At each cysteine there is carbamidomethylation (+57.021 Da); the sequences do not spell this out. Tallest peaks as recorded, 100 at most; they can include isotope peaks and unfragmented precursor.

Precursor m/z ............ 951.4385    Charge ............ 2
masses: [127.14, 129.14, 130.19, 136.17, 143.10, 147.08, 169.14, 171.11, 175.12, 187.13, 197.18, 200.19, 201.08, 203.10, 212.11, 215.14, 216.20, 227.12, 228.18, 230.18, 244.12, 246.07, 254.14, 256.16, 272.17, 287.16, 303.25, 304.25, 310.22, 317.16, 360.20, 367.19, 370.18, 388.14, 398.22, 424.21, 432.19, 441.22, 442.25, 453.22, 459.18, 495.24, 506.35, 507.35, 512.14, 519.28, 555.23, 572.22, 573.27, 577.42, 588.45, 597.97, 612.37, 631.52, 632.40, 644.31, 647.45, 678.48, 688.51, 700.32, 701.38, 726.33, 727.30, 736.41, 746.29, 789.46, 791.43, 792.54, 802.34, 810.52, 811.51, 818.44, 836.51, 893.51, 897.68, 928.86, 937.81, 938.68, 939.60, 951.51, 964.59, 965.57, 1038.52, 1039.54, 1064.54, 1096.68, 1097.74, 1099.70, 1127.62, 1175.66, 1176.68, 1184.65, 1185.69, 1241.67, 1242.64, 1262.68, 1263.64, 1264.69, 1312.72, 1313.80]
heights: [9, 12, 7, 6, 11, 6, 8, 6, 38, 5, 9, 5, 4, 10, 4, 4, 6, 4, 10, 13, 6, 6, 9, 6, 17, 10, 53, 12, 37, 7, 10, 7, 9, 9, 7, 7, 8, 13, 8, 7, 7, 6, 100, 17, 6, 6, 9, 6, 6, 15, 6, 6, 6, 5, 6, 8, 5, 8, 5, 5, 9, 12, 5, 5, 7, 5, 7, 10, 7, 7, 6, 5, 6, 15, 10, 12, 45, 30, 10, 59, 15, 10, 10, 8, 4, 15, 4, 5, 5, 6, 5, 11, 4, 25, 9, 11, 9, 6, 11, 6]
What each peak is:
- 147.08: y1
- 310.22: y2
- 506.35: y4
- 577.42: y5
- 678.48: y6
- 792.54: y7
- 893.51: y8
- 964.59: y9
- 1127.62: y10
- 1184.65: y11
- 1241.67: y12
- 1312.72: y13
- 203.10: b2
- 317.16: b3
- 432.19: b4
- 129.14: y1-H2O
- 572.22: b6-H2O
- 573.27: b6-NH3
- 644.31: b7-NH3
- 700.32: b8-H2O
- 701.38: b8-NH3
- 175.12: a2
- 136.17: Y immonium
- 507.35: y4+i
- 965.57: y9+i
- 1185.69: y11+i
- 1242.64: y12+i
- 1313.80: y13+i
Likeliest peptide: AMNDGTAGGYATNTAPVYK
Confidence: 0.99
Close rivals: none
Chemical formula: C81H124N22O29S
Bonds covered: 15 of 18
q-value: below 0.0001
Organism: Mycolicibacterium smegmatis
Order not fixed by the main ion series: A1-M2, G5-T6, P16-V17

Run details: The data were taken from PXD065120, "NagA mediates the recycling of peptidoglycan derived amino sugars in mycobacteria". The analysed material came from Mycolicibacterium smegmatis. Recorded for this sample: material: whole cells; medium: Middlebrook 7H9; time: mid-exponential phase (OD600 0.8); genotype: wild type. The digest was prepared with trypsin. MS used: Orbitrap Fusion. Fragment tolerance: 0.5 m/z.